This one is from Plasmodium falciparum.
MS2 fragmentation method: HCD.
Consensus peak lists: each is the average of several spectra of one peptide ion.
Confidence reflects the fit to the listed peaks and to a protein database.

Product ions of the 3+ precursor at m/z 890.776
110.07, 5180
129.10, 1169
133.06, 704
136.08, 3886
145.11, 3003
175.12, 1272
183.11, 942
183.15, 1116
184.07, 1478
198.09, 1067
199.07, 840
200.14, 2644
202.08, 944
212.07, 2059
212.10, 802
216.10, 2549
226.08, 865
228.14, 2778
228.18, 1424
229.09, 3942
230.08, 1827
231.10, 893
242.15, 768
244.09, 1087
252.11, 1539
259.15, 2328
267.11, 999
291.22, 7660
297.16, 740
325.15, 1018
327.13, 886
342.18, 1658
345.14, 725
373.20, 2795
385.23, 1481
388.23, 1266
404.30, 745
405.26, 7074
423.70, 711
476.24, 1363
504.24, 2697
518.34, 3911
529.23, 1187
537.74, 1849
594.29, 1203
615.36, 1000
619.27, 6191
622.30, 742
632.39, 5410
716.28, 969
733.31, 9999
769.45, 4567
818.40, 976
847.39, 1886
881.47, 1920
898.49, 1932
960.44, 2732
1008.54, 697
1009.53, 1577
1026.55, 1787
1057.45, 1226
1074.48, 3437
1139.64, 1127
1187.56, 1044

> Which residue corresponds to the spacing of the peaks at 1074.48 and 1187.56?
Gap: 113.08 | Match: leucine or isoleucine (L/I) | Residue mass: 113.08

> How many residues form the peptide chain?
Its length is 20 residues.

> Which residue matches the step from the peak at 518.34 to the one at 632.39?
Peak-to-peak difference 114.05; matches asparagine (N), residue mass 114.04.

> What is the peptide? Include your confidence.
* [+144.1021]-NNMDNINNINTEIQEHNINK[+144.1021]	almost certain

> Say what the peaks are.
291.22 y1 | 405.26 y2 | 518.34 y3 | 632.39 y4 | 769.45 y5 | 385.23 y5^2 | 898.49 y6 | 1026.55 y7 | 1139.64 y8 | 259.15 b1 | 373.20 b2 | 504.24 b3 | 619.27 b4 | 733.31 b5 | 960.44 b7 | 1074.48 b8 | 1187.56 b9 | 388.23 y2-17 | 615.36 y4-17 | 881.47 y6-17 | 1008.54 y7-18 | 1009.53 y7-17 | 716.28 b5-17 | 1057.45 b8-17 | 476.24 a3 | 198.09 int NT-18 | 200.14 int NI-28 | 202.08 int DN-28 | 216.10 int NT | 228.14 int NI | 229.09 int NN | 230.08 int DN | 231.10 int TE | 242.15 int IQ | 252.11 int HN | 267.11 int EH | 327.13 int NTE-18 | 342.18 int NIN | 345.14 int NTE | 110.07 imm(H) | 145.11 cleaved tag

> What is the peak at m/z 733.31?
Identity of m/z 733.31: b5 - the first 5 residues (NNMDN), charge 1+.

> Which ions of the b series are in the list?
b1, b2, b3, b4, b5, b7, b8 and b9.

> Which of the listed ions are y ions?
y1, y2, y3, y4, y5, y6, y7 and y8.